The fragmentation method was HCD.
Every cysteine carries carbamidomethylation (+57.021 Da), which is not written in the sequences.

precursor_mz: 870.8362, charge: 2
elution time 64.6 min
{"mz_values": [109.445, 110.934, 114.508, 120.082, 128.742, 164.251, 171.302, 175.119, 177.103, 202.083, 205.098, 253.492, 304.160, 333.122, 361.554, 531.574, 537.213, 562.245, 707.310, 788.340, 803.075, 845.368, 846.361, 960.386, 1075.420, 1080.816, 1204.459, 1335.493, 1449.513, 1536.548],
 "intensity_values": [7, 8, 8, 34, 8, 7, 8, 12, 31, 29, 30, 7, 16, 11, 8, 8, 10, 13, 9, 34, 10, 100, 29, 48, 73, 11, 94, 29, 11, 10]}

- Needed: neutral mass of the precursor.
  1739.658 Da, i.e. (m/z − 1.00728) × 2.

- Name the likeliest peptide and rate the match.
  GFSNMEDDGPEEEER, 99%

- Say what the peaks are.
  120.082 imm. F
175.119 y1
177.103 a2
202.083 int SN
205.098 b2
304.160 y2
333.122 int SNM
537.213 b5
562.245 y4
788.340 y6
845.368 y7
960.386 y8
1075.420 y9
1204.459 y10
1335.493 y11
1536.548 y13